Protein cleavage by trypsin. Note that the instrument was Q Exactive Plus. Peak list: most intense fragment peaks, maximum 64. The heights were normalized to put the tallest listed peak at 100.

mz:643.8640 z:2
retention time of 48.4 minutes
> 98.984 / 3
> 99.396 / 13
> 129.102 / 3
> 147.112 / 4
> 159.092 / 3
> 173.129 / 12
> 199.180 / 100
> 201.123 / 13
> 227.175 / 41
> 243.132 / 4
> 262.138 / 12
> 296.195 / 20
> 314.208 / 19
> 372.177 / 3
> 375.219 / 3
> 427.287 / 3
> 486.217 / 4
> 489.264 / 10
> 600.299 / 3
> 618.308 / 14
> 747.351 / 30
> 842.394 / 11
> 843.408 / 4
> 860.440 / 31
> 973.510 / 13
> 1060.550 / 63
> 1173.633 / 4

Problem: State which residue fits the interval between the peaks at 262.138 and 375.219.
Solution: The residue mass of leucine or isoleucine (L/I) is 113.084, which matches the gap of 113.081.

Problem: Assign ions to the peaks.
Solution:
mz,ion
147.112,y1
262.138,y2
375.219,y3
489.264,y4
618.308,y5
747.351,y6
860.440,y7
973.510,y8
1060.550,y9
1173.633,y10
227.175,b2
314.208,b3
427.287,b4
129.102,y1-H2O
600.299,y5-H2O
843.408,y7-NH3
296.195,b3-H2O
199.180,a2
173.129,internal-LS-CO
201.123,internal-LS
243.132,internal-IE
372.177,internal-IEE
486.217,internal-IEEN

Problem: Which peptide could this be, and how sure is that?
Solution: ILSLIEENIDK, probability 99%